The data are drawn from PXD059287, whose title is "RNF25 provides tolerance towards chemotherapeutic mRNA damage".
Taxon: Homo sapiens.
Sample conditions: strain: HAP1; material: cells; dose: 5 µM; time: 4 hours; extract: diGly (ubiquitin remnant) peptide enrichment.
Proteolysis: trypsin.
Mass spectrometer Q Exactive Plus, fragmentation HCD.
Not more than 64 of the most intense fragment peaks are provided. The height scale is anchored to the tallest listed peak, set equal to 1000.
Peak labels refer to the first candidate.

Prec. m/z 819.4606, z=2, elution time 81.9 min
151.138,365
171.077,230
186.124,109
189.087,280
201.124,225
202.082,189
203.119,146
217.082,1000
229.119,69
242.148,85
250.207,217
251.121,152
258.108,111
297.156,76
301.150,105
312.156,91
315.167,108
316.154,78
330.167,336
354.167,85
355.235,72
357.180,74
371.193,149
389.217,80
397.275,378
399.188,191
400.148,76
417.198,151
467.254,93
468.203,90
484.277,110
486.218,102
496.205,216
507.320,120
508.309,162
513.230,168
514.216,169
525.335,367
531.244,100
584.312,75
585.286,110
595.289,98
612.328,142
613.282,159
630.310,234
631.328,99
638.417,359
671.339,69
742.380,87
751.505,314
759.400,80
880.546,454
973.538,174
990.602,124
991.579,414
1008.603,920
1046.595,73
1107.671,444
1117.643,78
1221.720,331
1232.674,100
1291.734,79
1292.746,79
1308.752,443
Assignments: 151.138 y1 +K[+4.0251], 250.207 y2 +V, 397.275 y3 +F, 525.335 y4 +Q, 638.417 y5 +L, 751.505 y6 +L, 880.546 y7 +E, 1008.603 y8 +Q, 1107.671 y9 +V, 1221.720 y10 +N, 1308.752 y11 +S, 217.082 b2 +TD, 330.167 b3 +L, 417.198 b4 +S, 531.244 b5 +N, 630.310 b6 +V, 507.320 y4-H2O, 508.309 y4-NH3, 990.602 y8-H2O, 991.579 y8-NH3, 1291.734 y11-NH3, 312.156 b3-H2O, 399.188 b4-H2O, 513.230 b5-H2O, 514.216 b5-NH3, 613.282 b6-NH3, 189.087 a2, 201.124 int. LS, 202.082 int. SN, 229.119 int. DL, 242.148 int. LQ, 258.108 int. QE, 297.156 int. LSN-H2O, 301.150 int. SNV, 315.167 int. LSN, 355.235 int. LLQ, 357.180 int. VQE, 371.193 int. QEL, 389.217 int. LQF, 484.277 int. QELL, 1292.746 y11-NH3+i
Proposed sequence: TDLSNVQELLQFVK[+4.0251]
Est. probability: 0.99
Alternative assignments: nothing close
Mods: a SILAC label on K14
Molecular formula: C73H116[2H]4N18O24
Precursor error: +5.6 ppm
Matched intensity: 79%
Backbone bonds with an ion: 12 of 13
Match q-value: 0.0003